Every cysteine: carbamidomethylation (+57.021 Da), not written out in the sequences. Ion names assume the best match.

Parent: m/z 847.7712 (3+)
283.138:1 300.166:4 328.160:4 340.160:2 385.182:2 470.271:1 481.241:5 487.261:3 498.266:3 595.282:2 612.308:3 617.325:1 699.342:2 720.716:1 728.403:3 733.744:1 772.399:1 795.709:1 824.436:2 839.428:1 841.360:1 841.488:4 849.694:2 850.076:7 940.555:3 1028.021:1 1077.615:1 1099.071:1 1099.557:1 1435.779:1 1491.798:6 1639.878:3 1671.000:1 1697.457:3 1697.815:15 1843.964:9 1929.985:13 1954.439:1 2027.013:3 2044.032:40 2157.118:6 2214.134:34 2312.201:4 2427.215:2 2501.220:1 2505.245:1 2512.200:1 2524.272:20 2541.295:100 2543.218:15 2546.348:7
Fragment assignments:
487.261	y4
728.403	y6
841.488	y7
940.555	y8
1077.615	y9
1491.798	y14
1929.985	y18
2044.032	y19
2157.118	y20
2214.134	y21
328.160	b4
385.182	b5
498.266	b6
612.308	b7
699.342	b8
1028.021	b21++
2027.013	y19-NH3
481.241	b6-NH3
595.282	b7-NH3
300.166	a4
470.271	a6
2541.295	precursor
340.160	int(QPN)
Possible identities:
#1 GGNVGINSFGFGGSNVHVILQPNTR (confidence 99%)
Chemical formula: C111H173N35O34
Precursor error: +1.3 ppm
Bond coverage: 11 of 24
From protein: Fatty acid synthase (Fasn, P19096)
Protein's organism: Mus musculus
Neutral mass: 2540.292 Da
Order not fixed by the main ion series: G1-V4, F9-F11, G12-V16, L20-Q21, P22-R25

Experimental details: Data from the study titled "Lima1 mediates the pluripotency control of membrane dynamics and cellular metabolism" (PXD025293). Origin (species): Mus musculus. The study examines the role of Lima1 in mouse embryos and pluripotent stem cells, including its control by the naive pluripotency circuit and its function in membrane blebbing and mitochondrial energetics. This proteomics dataset identifies potential Lima1 interactors by proximity-dependent biotinylation followed by enrichment of biotinylated peptides. Sample conditions: treatment: proximity-dependent biotinylation of Lima1 interactors; extract: anti-biotin antibody enrichment of biotinylated peptides. Peptides were produced with trypsin as the protease. Instrument used: timsTOF Pro. Charge deconvolution was applied to those fragments whose charge was readable.